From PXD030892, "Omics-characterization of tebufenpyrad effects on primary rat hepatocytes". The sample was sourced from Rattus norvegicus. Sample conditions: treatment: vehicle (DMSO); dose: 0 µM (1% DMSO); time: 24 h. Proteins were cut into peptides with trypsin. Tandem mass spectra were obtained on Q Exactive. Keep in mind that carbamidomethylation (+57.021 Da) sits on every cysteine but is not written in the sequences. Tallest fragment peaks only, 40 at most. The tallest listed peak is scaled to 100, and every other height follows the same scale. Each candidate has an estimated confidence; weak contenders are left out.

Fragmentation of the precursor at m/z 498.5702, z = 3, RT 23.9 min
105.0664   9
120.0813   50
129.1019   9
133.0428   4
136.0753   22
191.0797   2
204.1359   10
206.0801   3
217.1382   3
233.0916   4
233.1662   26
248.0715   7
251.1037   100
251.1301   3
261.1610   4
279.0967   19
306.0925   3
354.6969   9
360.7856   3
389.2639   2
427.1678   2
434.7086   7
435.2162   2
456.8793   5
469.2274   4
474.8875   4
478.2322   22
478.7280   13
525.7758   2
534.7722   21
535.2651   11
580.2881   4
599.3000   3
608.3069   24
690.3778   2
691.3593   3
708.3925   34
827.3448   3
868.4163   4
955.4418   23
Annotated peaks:
204.1359	y2
708.3925	y7
354.6969	y7(2+)
868.4163	y8
434.7086	y8(2+)
955.4418	y9
478.2322	y9(2+)
534.7722	y10(2+)
608.3069	y11(2+)
279.0967	b2
129.1019	y1-H2O
691.3593	y7-NH3
469.2274	y9-H2O(2+)
525.7758	y10-H2O(2+)
599.3000	y11-H2O(2+)
251.1037	a2
233.1662	int. FI-CO
248.0715	int. SC
261.1610	int. FI
120.0813	immonium F
133.0428	immonium C(cam)
136.0753	immonium Y
Top hit: DYFISCPGRGHGK (0.99)
Mods: only the fixed ones
Chemical formula: C65H96N20O19S
Backbone bonds with an ion: 6 of 12
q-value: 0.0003
From protein: Hemopexin (Hpx, P20059)
Position in protein: 225-237
Stretches of unproven order: D1-Y2, P7-H11, G12-K13